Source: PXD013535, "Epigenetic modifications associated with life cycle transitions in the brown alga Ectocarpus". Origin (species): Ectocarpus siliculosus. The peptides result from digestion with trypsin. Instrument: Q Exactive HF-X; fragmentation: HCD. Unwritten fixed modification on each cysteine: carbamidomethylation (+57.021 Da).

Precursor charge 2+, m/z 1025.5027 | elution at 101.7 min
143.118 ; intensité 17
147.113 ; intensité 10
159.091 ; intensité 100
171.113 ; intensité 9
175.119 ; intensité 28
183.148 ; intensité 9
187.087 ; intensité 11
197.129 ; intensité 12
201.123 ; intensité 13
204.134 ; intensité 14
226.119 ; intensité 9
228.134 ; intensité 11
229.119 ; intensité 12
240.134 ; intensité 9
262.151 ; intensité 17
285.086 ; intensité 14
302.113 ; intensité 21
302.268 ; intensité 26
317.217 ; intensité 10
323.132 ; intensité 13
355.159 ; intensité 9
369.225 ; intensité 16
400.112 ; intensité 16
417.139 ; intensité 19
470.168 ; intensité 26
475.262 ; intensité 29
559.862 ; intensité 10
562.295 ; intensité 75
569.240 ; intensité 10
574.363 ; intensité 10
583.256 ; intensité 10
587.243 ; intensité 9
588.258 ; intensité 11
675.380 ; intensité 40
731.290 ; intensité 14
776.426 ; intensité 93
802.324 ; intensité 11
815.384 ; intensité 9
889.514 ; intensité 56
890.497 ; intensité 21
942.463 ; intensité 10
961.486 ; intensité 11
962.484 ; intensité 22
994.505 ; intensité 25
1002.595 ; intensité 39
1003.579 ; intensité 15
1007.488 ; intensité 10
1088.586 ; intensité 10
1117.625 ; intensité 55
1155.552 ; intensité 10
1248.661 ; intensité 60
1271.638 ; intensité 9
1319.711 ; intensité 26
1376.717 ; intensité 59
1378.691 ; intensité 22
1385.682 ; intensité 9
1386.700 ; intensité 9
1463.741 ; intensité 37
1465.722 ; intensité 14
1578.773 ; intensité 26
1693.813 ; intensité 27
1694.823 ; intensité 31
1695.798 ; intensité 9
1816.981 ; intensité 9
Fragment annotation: {"175.119": "y1", "262.151": "y2", "475.262": "y5", "562.295": "y6", "675.380": "y7", "776.426": "y8", "889.514": "y9", "1002.595": "y10", "1117.625": "y11", "1248.661": "y12", "1319.711": "y13", "1376.717": "y14", "1463.741": "y15", "1578.773": "y16", "1693.813": "y17", "171.113": "b2", "587.243": "b5", "731.290": "b7", "802.324": "b8", "569.240": "b5-H2O", "143.118": "a2", "201.123": "internal-LS", "229.119": "internal-DL", "302.113": "internal-WD", "417.139": "internal-WDD", "159.091": "imm(W)", "1694.823": "y17 isotope"}
Matches: {"GLWDDSGAMDLLTLSGGVSR": 0.99}
Modifications: none
Chemical formula: C87H140N24O31S
Calculated mass: 2048.9837 Da
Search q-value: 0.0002
From protein: Uncharacterized protein (Esi_0030_0133, D8LKK3)
Protein's organism: Ectocarpus siliculosus